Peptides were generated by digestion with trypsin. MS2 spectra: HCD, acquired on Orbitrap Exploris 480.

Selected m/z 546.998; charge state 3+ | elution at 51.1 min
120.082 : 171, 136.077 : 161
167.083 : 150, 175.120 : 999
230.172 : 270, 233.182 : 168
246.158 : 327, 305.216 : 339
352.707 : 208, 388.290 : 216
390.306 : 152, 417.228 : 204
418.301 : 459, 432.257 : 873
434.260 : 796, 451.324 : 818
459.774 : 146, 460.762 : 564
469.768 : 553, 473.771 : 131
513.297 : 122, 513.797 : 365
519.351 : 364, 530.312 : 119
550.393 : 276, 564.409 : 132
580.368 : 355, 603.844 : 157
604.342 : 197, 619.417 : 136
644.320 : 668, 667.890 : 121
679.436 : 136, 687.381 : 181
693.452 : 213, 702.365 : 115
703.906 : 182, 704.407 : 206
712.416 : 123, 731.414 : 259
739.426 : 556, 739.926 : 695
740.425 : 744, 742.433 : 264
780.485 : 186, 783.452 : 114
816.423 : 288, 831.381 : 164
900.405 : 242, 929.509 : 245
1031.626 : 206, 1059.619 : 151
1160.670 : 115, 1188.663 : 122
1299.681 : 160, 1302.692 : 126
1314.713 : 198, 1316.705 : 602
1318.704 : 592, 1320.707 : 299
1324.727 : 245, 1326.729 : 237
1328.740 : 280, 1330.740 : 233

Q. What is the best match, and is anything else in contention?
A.
1) (+304.21)-QRDELIEK(+304.21) | 0.99

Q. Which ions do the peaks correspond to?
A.
y1	451.324
y2	580.368
whole tag	305.216
b4-NH3	816.423
b5-NH3	929.509
y3	693.452
b3²⁺	352.707
b3	704.407
a6	1031.626
b4²⁺	417.228
b3-NH3	687.381
b6	1059.619
b5²⁺	473.771
b7	1188.663
b6²⁺	530.312
a7	1160.670